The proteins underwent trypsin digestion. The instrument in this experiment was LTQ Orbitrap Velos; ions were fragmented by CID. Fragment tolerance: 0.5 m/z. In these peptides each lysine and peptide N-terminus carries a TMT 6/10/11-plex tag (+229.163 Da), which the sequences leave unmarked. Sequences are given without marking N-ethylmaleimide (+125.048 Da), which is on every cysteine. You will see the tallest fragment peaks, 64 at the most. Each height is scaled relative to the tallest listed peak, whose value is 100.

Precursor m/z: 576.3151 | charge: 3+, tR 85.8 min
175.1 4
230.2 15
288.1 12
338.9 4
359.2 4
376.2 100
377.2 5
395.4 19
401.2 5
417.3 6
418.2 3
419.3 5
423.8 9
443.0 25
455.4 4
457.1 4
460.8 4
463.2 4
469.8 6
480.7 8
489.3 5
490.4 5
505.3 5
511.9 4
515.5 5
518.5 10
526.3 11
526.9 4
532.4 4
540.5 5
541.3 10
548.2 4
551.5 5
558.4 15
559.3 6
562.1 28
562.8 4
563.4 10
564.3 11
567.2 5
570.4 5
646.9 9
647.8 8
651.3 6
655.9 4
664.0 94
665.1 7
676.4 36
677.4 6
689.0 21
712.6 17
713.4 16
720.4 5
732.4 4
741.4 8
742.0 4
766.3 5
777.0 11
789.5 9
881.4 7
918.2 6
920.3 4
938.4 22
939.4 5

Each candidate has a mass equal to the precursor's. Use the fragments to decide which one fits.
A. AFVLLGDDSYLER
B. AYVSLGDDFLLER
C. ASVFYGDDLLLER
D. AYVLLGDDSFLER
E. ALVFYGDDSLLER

D fits best. Matched b and y ion counts: 3 for A, 6 for B, 3 for C, 13 for D and 5 for E.

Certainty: 99%
Assigned peaks: y1 (175.1), b5²⁺ (395.4), y3 (417.3), b6²⁺ (423.8), y8²⁺ (469.8), y9²⁺ (526.3), b3 (563.4), y4 (564.3), b10-H2O²⁺ (646.9), y5 (651.3), b10²⁺ (655.9), b4 (676.4), b4+i (677.4), b11²⁺ (712.6), y6 (766.3), b12²⁺ (777.0), b5 (789.5), y7 (881.4), y8 (938.4), y8+i (939.4)